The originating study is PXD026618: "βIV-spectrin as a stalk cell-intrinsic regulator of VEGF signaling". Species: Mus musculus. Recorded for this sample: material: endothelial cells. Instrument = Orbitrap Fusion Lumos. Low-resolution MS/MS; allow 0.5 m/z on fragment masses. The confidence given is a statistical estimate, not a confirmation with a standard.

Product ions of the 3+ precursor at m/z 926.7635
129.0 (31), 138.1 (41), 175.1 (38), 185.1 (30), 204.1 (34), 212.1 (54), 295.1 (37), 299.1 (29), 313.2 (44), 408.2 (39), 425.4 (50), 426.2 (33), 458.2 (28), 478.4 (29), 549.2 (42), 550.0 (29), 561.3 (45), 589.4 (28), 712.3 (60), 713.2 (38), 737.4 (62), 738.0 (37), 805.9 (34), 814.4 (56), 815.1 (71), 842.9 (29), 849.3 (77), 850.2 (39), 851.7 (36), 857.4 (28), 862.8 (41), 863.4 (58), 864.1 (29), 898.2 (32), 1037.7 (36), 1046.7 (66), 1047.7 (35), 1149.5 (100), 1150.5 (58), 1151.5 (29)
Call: LPNTYPNSPS(ph)PGPGGLGGSVHYATMAR
Estimated confidence: toss-up, 60%
Other possibilities: LPNTYPNS(ph)PSPGPGGLGGSVHYATMAR [toss-up, 40%]
Species: Mus musculus | Observed mass: 2777.269 Da
Fragment ions (first sequence): {"y1": 175.1, "b4-H2O": 408.2, "y7 2+": 425.4, "y4": 478.4, "y5": 549.2, "b5": 589.4, "y6": 712.3, "y15 2+": 737.4, "y17 2+": 814.4, "y7": 849.3, "y7 isotope": 850.2, "b18-H2O 2+": 863.4, "y18 2+": 898.2, "y21 2+ or y22-H3PO4 2+": 1046.7, "y11": 1149.5, "y11 isotope": 1150.5}